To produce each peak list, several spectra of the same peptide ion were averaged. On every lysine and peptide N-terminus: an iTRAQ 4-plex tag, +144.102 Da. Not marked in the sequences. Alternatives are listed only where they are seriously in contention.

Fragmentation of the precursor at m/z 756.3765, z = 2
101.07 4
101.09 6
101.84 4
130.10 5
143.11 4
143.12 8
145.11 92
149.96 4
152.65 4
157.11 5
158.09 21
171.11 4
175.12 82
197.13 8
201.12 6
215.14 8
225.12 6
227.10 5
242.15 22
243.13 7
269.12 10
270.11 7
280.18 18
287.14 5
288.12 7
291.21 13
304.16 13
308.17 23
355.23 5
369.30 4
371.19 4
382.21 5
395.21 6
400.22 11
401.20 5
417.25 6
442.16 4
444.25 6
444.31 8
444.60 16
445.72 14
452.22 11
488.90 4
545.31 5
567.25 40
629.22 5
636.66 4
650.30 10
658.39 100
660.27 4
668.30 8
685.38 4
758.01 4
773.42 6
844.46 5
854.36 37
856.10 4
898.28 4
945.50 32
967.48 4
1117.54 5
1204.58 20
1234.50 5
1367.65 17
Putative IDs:
#1 YSGDTADLQLER: 0.99
PTMs: only the fixed ones
Monoisotopic mass: 1510.7385 Da
Explained intensity: 77%
Backbone bonds with an ion: 11 of 11
Protein match: Tubulin beta-5 chain (TUBB5, P29513)
Position in protein: 36-47
Order not shown by the fragments: none
Fragment matches:
* 101.07 = imm(Q)
* 145.11 = whole tag
* 157.11 = y1-18
* 158.09 = y1-17
* 175.12 = y1
* 215.14 = int(LE-28)
* 225.12 = int(LE-18)
* 242.15 = int(LQ)
* 243.13 = int(LE)
* 270.11 = int(DTA-18)
* 280.18 = a1
* 287.14 = y2-17
* 288.12 = int(DTA)
* 304.16 = y2
* 308.17 = b1
* 355.23 = int(LQL)
* 371.19 = int(QLE)
* 395.21 = b2
* 400.22 = y3-17
* 401.20 = int(TADL)
* 417.25 = y3
* 452.22 = b3
* 545.31 = y4
* 567.25 = b4
* 650.30 = b5-18
* 658.39 = y5
* 668.30 = b5
* 773.42 = y6
* 844.46 = y7
* 854.36 = b7
* 945.50 = y8
* 1117.54 = y10
* 1204.58 = y11

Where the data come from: Sample: Arabidopsis thaliana. For these spectra the fragmentation method was HCD.